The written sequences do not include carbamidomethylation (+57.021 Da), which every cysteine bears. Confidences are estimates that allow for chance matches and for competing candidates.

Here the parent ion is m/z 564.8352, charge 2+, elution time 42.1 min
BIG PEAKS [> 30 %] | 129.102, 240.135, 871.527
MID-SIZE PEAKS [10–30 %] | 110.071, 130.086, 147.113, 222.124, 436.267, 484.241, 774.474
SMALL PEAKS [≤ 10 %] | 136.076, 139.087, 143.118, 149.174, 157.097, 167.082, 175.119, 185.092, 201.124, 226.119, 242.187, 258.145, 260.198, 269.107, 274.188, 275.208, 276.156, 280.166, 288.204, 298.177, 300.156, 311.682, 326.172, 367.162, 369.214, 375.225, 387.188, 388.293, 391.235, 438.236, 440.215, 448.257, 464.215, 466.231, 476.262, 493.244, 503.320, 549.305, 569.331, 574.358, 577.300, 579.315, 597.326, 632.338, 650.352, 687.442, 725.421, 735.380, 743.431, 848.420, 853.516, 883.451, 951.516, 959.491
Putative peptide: EKPSLADLKK [confident, 99%]
PTMs: none
Formula: C50H89N13O16
Precursor error: +0.7 ppm
Species: Fusobacterium nucleatum
Observed mass: 1127.656 Da
Order taken from the database: E1-K2
Assigned peaks:
mz,ion
147.113,y1
275.208,y2
388.293,y3
503.320,y4
574.358,y5
687.442,y6
774.474,y7
871.527,y8
436.267,y8²⁺
258.145,b2
129.102,y1-H2O
130.086,y1-NH3
853.516,y8-H2O
240.135,b2-H2O
280.166,internal-PSL-H2O
298.177,internal-PSL
300.156,internal-LAD
369.214,internal-PSLA
387.188,internal-SLAD
484.241,internal-PSLAD
597.326,internal-PSLADL

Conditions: The sample was prepared from Fusobacterium nucleatum subsp. nucleatum ATCC 23726. Recorded for this sample: strain: ATCC 23726; material: cells; genome: NZ_CP028109.1. Proteins were cut into peptides with trypsin. Tandem mass spectra were obtained on Orbitrap Fusion by means of HCD fragmentation.